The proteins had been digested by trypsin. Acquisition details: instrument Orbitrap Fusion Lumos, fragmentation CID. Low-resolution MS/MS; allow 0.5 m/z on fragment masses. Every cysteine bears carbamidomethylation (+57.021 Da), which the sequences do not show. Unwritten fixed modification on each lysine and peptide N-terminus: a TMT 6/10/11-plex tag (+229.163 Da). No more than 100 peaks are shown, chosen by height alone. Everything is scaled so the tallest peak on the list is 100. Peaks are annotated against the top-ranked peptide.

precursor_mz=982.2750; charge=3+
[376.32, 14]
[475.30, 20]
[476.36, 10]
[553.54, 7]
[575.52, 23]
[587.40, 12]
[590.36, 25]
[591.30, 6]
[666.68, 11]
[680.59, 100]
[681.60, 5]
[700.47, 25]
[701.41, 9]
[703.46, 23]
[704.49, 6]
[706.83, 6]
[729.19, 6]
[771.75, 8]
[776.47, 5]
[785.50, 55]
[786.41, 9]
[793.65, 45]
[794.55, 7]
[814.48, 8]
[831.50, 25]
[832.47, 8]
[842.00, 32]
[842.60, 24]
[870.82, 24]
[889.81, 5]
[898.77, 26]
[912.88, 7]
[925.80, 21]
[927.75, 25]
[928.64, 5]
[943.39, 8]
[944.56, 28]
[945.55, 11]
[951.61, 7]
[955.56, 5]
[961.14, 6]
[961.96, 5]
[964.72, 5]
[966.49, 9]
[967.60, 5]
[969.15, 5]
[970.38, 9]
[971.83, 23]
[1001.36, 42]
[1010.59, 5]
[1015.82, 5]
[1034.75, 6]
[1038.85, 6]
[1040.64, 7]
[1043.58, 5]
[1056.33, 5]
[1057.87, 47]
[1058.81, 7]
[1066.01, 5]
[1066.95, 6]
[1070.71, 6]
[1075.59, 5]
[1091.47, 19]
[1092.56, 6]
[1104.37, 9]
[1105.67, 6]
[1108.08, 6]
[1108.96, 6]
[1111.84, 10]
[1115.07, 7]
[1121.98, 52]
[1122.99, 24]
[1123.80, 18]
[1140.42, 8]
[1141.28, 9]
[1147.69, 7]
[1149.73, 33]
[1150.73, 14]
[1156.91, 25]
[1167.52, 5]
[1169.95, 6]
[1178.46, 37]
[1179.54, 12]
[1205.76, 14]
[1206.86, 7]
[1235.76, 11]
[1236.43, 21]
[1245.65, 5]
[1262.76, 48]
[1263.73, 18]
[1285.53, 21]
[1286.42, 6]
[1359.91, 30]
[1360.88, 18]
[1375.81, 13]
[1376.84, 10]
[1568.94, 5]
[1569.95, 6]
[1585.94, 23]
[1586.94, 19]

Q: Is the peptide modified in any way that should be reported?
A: No modifications to list.

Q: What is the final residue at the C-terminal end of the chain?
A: K, lysine.

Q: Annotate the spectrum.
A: 376.32 y1, 475.30 y2, 590.36 y3, 703.46 y4, 831.50 y5, 944.56 y6, 1205.76 y8, 1262.76 y9, 1375.81 y10, 1585.94 y12, 793.65 y12 2+, 898.77 y14 2+, 587.40 b1, 700.47 b2, 951.61 b5, 1149.73 b7, 575.52 b7 2+, 1359.91 b9, 680.59 b9 2+, 729.19 b10 2+, 1569.95 b11, 785.50 b11 2+, 842.00 b12 2+, 870.82 b13 2+, 927.75 b14 2+, 1001.36 b15 2+, 1057.87 b16 2+, 1121.98 b17 2+, 1178.46 b18 2+, 1235.76 b19 2+, 1285.53 b20 2+, 814.48 y5-NH3, 1245.65 y9-NH3, 1568.94 y12-NH3, 776.47 b11-H2O 2+, 591.30 y3 13C, 701.41 b2 13C, 704.49 y4 13C, 832.47 y5 13C, 945.55 y6 13C, 1150.73 b7 13C, 1206.86 y8 13C, 1263.73 y9 13C, 1360.88 b9 13C, 1376.84 y10 13C, 1586.94 y12 13C

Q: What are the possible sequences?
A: KLPPGPTPLPIIGNFLQIDVK (almost certain, 99%)